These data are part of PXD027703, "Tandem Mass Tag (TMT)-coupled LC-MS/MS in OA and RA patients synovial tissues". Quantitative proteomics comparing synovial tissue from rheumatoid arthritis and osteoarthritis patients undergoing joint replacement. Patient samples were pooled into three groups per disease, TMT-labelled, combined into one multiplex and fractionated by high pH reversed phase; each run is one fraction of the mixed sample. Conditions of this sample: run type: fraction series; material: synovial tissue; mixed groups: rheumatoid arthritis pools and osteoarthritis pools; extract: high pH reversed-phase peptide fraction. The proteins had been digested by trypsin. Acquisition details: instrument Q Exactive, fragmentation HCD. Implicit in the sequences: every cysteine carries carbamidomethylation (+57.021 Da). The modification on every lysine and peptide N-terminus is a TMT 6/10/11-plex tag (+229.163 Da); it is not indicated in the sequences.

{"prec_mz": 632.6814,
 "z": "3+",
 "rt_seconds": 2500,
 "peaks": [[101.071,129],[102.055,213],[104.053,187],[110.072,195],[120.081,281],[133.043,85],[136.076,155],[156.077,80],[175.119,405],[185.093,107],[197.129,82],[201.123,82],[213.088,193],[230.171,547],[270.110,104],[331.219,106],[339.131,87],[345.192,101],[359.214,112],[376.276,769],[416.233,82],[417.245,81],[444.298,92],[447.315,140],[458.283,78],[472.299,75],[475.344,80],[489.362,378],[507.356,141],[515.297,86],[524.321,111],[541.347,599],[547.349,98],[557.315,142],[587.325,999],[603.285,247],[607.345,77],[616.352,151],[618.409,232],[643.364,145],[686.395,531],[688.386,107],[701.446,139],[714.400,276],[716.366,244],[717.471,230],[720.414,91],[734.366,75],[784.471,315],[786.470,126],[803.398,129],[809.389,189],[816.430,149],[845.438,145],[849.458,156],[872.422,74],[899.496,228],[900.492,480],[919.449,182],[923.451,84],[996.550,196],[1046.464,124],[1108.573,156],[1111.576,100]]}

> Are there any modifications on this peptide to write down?
No, none.

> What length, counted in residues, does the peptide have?
Length: 16 residues.

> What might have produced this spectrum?
ELDVVDPDGSVPVGLR
Estimated probability: 0.99

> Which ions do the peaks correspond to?
102.055 -> immonium E, 175.119 -> y1, 230.171 -> tag ion, 270.110 -> int PDG, 331.219 -> a1, 359.214 -> b1, 444.298 -> y4, 472.299 -> b2, 524.321 -> y5-NH3, 541.347 -> y5, 587.325 -> b3, 686.395 -> b4, 784.471 -> y8, 899.496 -> y9, 900.492 -> b6, 996.550 -> y10, 1111.576 -> y11
Likely also present: LTFEELER (2+), giving 417.245 -> y3, 720.414 -> b4, 849.458 -> b5, 923.451 -> y7